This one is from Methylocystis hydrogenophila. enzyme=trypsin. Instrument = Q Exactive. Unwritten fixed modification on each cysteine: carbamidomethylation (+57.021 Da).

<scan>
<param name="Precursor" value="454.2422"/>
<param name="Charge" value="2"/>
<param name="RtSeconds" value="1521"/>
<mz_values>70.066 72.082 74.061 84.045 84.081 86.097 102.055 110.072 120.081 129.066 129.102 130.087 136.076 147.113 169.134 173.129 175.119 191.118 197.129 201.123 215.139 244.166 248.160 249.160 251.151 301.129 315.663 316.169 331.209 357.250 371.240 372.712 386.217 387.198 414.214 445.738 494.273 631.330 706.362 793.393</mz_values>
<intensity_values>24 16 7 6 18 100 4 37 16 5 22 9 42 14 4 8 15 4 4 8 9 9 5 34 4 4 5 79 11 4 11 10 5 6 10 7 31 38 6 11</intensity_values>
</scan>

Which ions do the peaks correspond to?
72.082	imm V
86.097	imm L/I
110.072	imm H
136.076	imm Y
175.119	y1
249.160	a2
251.151	int. IH
301.129	int. HY
316.169	y5 2+
331.209	y3
372.712	y6 2+
386.217	a3
414.214	b3
494.273	y4
631.330	y5

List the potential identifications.
* YIHYGVR: 0.98

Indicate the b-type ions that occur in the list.
b3.

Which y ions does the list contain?
y1, y3, y4, y5 and y6.

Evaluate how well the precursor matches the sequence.
The error is -1.5 ppm, given a calculated m/z of 454.2429.

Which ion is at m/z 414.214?
m/z 414.214 is identified as b3, representing the first 3 residues (YIH), charge 1+.